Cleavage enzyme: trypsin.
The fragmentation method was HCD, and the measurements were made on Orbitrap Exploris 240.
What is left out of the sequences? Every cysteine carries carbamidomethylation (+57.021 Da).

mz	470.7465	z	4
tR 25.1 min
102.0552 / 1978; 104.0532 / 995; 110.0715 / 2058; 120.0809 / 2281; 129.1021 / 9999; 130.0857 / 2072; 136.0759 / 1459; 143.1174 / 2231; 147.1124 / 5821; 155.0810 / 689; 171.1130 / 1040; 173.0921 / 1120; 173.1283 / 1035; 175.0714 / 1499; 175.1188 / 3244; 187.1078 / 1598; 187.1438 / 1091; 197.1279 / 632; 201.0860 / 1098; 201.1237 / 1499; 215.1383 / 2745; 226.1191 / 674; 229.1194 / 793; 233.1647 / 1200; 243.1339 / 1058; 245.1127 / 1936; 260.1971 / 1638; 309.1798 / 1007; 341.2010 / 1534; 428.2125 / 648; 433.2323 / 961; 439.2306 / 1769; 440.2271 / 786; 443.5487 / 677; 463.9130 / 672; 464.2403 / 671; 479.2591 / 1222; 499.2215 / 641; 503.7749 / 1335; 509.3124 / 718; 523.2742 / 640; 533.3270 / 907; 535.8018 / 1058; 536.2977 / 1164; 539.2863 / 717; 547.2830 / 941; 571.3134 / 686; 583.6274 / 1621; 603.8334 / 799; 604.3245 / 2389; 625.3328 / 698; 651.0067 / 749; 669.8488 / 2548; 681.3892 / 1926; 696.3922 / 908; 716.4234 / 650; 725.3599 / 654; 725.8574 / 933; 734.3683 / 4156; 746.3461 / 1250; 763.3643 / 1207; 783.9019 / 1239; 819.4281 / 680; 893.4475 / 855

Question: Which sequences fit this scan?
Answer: IEAVEMHLTREHMKR 0.99

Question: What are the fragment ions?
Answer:
mz,ion
102.0552,immonium E
104.0532,immonium M
110.0715,immonium H
175.1188,y1
215.1383,a2
243.1339,b2
479.2591,y7++
535.8018,y8++
571.3134,y4
604.3245,y9++
669.8488,y10++
725.3599,y11-H2O++
725.8574,y11-NH3++
734.3683,y11++
783.9019,y12++
819.4281,y13++

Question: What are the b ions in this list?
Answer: b2.

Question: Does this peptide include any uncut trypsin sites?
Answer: 2 missed, following R10 and K14.

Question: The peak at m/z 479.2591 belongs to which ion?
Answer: Peak m/z 479.2591 -> y7++: the last 7 residues (TREHMKR), charge 2+.